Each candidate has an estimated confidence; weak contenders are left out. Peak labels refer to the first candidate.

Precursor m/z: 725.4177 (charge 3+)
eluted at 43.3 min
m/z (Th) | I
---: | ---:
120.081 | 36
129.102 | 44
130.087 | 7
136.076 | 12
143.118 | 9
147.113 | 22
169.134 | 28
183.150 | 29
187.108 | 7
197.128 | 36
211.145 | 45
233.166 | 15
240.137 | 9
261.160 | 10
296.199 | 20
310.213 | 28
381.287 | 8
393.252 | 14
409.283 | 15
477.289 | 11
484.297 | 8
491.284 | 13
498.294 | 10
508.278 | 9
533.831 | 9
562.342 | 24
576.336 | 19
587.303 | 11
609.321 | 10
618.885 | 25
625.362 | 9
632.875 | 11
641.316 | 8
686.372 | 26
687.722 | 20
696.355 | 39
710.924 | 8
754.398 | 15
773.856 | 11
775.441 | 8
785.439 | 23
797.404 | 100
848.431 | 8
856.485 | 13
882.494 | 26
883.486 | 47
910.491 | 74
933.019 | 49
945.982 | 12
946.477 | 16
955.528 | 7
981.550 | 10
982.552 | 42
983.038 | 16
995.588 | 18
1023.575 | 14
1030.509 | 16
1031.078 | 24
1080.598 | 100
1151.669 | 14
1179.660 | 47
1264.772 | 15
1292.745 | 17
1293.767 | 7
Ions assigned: 147.113 y1 +K, 393.252 y3 +FV, 197.128 y3^2, 508.278 y4 +D, 609.321 y5 +T, 696.355 y6 +S, 797.404 y7 +T, 910.491 y8 +I, 1023.575 y9 +I, 1080.598 y10 +G, 1179.660 y11 +V, 1292.745 y12 +L, 710.924 y13^2 +K, 775.441 y14^2 +E, 883.486 y16^2 +SE, 933.019 y17^2 +V, 982.552 y18^2 +V, 1031.078 y19^2 +P, 687.722 y19^3, 211.145 b2 +LP, 310.213 b3 +V, 409.283 b4 +V, 625.362 b6 +SE, 754.398 b7 +E, 882.494 b8 +K, 995.588 b9 +L, 498.294 b9^2, 1151.669 b11 +VG, 576.336 b11^2, 632.875 b12^2 +I, 129.102 y1-H2O, 130.087 y1-NH3, 183.150 a2, 381.287 a4, 187.108 int VS, 296.199 int PVV, 641.316 int PVVSEE, 120.081 Imm-F
Match: LPVVSEEKLVGIITSTDFVK
ID confidence: almost certain, 99%
PTMs: none
Elemental formula: C100H168N22O31
Monoisotopic mass: 2173.2246 Da
Precursor error: +3.1 ppm
Share of listed intensity explained: 74%
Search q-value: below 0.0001
Source protein: CBS domain (MMP1252, Q6LXU5)
Taxon: Methanococcus maripaludis
Observed mass: 2173.231 Da

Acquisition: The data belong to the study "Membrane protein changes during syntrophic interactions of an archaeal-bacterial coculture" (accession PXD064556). Organisms in this study: Nitratidesulfovibrio vulgaris str. Hildenborough and Methanococcus maripaludis S2. Recorded for this sample: treatment: monoculture; material: whole cells; medium: CCMA medium, anaerobic, 37 °C; time: stationary phase. Protease for the digest: trypsin. Mass spectrometer: Orbitrap Exploris 480. Fragmentation method: HCD.